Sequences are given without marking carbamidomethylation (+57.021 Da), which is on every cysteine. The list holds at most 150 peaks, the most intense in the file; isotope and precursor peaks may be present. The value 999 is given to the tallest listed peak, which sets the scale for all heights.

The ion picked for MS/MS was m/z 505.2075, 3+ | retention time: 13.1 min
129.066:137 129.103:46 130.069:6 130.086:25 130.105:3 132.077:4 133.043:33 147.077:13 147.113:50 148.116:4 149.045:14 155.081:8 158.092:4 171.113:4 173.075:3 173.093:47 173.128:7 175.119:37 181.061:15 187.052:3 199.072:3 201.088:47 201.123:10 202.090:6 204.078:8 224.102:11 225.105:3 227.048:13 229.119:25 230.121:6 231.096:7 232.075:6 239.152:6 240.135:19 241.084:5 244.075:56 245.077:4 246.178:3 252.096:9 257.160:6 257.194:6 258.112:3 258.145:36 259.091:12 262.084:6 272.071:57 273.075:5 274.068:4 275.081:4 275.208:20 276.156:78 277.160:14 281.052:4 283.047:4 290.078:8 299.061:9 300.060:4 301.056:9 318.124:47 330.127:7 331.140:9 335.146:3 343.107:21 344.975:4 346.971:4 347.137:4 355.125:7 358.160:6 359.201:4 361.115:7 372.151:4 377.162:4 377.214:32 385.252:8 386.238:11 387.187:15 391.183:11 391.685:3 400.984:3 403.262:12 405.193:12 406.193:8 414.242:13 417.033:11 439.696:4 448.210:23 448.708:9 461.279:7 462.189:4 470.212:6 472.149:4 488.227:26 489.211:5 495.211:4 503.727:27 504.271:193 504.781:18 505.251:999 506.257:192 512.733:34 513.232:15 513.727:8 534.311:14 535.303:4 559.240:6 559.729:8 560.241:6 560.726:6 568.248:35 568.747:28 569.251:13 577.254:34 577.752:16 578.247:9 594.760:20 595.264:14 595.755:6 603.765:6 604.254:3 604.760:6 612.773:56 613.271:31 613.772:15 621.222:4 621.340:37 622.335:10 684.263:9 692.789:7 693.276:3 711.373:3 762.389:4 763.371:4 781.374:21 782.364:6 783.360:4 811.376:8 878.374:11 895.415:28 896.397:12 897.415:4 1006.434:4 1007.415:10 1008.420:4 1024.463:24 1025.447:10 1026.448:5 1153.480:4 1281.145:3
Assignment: ECAEENCSMQKK
Confidence in the match: 99%
Could also be: none close
PTMs: only the fixed ones | Calculated monoisotopic mass: 1512.6007 Da | Matched intensity: 23% | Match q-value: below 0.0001 | Organism: Dicentrarchus labrax | Measured neutral mass: 1512.601 Da
Fragment matches: y1 +K 147.113 | y2 +K 275.208 | y3 +Q 403.262 | y4 +M 534.311 | y5 +S 621.340 | y6 +C 781.374 | y7 +N 895.415 | y7 2+ 448.210 | y8 +E 1024.463 | y8 2+ 512.733 | y9 2+ +E 577.254 | y10 2+ +A 612.773 | y11 2+ +C 692.789 | b2 +EC 290.078 | b3 +A 361.115 | b11 2+ 684.263 | y1-H2O 129.103 | y1-NH3 130.086 | y3-NH3 386.238 | y6-H2O 763.371 | y7-NH3 2+ 439.696 | y8-H2O 1006.434 | y9-H2O 2+ 568.248 | y10-H2O 2+ 603.765 | y10-NH3 2+ 604.254 | b2-H2O 272.071 | b3-H2O 343.107 | b4-H2O 472.149 | a2 262.084 | int SMQ 347.137 | immonium C(cam) 133.043 | y1-H2O isotope 130.105 | y1 isotope 148.116 | b2-H2O isotope 273.075 | y7 2+ isotope 448.708 | y8 2+ isotope 513.232 | y9-H2O 2+ isotope 568.747 | y9-H2O 2+ 2nd isotope 569.251 | y9 2+ isotope 577.752 | y10 2+ isotope 613.271 | y10 2+ 2nd isotope 613.772

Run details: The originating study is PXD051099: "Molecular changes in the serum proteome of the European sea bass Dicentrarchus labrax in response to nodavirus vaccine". The sample was obtained from Dicentrarchus labrax. Experimental condition: material: blood serum. The proteins were cleaved with trypsin. Instrument of acquisition: Orbitrap Exploris 480.